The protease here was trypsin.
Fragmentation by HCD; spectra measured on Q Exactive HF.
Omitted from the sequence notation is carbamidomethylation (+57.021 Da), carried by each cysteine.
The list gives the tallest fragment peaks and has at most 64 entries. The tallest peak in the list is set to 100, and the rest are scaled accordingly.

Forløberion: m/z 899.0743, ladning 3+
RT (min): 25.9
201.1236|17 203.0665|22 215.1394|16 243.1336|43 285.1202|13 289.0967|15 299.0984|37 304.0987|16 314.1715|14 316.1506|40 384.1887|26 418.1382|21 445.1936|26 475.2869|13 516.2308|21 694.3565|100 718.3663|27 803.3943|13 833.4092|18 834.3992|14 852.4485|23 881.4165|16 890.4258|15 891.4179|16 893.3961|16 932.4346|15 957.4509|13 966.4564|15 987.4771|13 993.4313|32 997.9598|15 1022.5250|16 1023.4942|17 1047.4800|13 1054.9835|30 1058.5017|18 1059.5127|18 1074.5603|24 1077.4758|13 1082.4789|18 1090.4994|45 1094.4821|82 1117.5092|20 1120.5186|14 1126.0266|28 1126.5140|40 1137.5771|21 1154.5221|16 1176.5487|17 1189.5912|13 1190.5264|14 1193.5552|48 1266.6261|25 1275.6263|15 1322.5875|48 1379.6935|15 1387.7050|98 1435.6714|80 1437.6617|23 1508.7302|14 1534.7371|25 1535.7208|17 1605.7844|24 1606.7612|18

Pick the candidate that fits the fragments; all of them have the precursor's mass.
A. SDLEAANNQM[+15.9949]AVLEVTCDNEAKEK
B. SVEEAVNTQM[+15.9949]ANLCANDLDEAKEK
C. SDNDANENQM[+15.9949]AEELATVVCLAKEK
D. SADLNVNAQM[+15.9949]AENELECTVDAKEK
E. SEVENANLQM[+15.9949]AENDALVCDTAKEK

Answer: A
Matching the b and y ions to the spectrum gives 20 for A, 7 for B, 2 for C, 2 for D and 5 for E.

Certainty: very strong
Identified fragments:
* 475.2869 = y4
* 718.3663 = y6
* 833.4092 = y7
* 993.4313 = y8
* 1094.4821 = y9
* 1193.5552 = y10
* 1322.5875 = y11
* 1435.6714 = y12
* 1534.7371 = y13
* 1605.7844 = y14
* 803.3943 = y14++
* 997.9598 = y17++
* 1054.9835 = y18++
* 1090.4994 = y19++
* 1126.0266 = y20++
* 1190.5264 = y21++
* 203.0665 = b2
* 316.1506 = b3
* 445.1936 = b4
* 516.2308 = b5
* 932.4346 = y16-NH3++
* 1058.5017 = y19-CH4SO++
* 1117.5092 = y20-NH3++
* 893.3961 = parent-NH3+++
* 201.1236 = internal VT
* 215.1394 = internal LE-CO
* 243.1336 = internal LE
* 314.1715 = internal LEA